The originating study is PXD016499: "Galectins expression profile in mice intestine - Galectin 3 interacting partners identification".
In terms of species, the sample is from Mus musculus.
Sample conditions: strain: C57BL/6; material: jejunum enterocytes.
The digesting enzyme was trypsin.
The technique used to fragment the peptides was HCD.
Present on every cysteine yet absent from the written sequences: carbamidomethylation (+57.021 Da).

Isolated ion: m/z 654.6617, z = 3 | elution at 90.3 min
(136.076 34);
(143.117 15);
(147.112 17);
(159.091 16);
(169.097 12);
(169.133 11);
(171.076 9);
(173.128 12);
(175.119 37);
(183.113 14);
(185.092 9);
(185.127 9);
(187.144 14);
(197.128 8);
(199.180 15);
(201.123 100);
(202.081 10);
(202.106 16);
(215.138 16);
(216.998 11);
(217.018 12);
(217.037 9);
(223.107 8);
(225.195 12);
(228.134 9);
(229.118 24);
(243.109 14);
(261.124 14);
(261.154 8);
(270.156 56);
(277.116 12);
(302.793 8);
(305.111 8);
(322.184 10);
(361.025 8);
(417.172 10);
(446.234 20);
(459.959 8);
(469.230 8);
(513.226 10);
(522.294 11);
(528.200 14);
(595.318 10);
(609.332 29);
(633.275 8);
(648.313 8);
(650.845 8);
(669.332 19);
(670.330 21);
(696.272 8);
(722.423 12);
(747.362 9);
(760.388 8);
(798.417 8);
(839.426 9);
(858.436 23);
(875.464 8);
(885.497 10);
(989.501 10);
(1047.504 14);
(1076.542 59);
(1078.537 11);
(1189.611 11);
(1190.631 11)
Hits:
- DLQSSNQLSNH[+15.9949]ISSLFR (0.90)
Modified residues: oxidation on H11
Elemental formula: C82H132N26O30
Theoretical neutral mass: 1960.9603 Da
Precursor error: +1.5 ppm
Explained intensity: 38%
Backbone bonds with an ion: 10 of 16
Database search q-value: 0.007
Observed mass: 1960.963 Da
Marked peaks: y1 at 175.119, a2 at 201.123, b2 at 229.118, y2 at 322.184, QSSN internal at 417.172, b5-H2O at 513.226, y4 at 522.294, y10 2+ at 595.318, y5 at 609.332, y11-NH3 2+ at 650.845, y6 at 722.423, y7-NH3 at 858.436, y7 at 875.464, y8 at 989.501, y9 at 1076.542, y10 at 1189.611